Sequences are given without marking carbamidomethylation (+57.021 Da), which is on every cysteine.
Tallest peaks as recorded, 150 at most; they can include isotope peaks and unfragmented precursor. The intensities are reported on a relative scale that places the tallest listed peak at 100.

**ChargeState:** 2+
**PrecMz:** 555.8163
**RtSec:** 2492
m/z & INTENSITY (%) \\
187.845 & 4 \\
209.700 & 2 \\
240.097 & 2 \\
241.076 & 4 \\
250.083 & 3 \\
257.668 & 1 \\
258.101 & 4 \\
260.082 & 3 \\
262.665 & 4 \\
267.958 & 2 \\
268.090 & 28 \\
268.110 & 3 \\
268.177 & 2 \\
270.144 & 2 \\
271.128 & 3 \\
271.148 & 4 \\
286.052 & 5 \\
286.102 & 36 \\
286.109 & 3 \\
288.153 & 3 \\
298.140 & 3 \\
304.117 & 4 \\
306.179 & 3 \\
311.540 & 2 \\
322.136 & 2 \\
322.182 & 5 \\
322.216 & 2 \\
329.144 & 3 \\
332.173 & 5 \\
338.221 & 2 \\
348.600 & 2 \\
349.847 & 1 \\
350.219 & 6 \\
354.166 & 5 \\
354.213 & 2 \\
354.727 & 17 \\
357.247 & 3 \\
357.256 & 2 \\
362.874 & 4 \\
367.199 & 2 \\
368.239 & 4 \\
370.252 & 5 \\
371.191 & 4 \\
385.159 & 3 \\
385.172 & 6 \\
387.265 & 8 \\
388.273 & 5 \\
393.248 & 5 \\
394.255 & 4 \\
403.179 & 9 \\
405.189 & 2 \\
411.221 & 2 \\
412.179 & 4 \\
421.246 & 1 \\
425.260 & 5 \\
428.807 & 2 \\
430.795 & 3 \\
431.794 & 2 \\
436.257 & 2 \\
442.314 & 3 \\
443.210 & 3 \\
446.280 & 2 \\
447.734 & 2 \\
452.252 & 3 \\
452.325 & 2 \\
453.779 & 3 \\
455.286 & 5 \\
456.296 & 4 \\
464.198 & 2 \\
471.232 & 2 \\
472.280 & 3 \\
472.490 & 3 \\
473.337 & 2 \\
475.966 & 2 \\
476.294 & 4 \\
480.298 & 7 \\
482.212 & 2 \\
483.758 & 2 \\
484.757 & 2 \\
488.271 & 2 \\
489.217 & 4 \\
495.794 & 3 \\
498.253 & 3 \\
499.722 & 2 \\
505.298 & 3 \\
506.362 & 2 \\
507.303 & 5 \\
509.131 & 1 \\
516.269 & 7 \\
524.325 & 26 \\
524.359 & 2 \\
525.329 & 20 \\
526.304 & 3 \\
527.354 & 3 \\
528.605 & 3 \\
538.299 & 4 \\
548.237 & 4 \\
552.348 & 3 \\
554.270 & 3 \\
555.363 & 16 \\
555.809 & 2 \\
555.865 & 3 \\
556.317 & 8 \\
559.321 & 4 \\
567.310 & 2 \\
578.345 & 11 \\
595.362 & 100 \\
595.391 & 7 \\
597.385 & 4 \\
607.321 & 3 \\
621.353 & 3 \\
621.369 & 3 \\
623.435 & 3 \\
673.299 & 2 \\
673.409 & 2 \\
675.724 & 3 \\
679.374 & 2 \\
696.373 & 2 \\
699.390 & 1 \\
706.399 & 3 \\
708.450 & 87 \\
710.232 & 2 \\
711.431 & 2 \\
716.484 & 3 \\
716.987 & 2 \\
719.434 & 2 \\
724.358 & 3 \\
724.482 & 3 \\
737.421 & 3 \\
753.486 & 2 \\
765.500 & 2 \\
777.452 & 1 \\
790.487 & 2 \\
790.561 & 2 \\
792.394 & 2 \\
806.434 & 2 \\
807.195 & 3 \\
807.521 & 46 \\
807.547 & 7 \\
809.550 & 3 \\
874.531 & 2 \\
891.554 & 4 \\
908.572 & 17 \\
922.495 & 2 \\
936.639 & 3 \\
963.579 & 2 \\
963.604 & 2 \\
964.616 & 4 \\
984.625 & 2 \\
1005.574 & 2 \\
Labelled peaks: 387.265 y3, 524.325 y4, 595.362 y5, 708.450 y6, 354.727 y6²⁺, 807.521 y7, 908.572 y8, 304.117 b3, 403.179 b4, 516.269 b5, 724.358 b7, 370.252 y3-NH3, 507.303 y4-NH3, 578.345 y5-NH3, 790.487 y7-NH3, 891.554 y8-NH3, 286.102 b3-H2O, 385.172 b4-H2O, 498.253 b5-H2O, 488.271 a5, 270.144 int STV-H2O, 288.153 int STV, 322.182 int LAH, 350.219 int HVL
Putative IDs:
1. DSTVLAHVLR - firm
Mods: none
Elemental formula: C48H83N15O15
Share of listed intensity explained: 50%
Backbone bonds with an ion: 6 of 9
Species: Homo sapiens
Measured neutral mass: 1109.618 Da
Order taken from the database: D1-S2, V8-R10

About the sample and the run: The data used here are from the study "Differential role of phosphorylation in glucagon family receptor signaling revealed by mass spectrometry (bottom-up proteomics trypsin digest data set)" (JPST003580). The biological material was derived from Homo sapiens. Sample details: strain: FreeStyle 293-F; material: cells; treatment: vehicle (DMSO); time: 10 min. The proteins underwent trypsin digestion.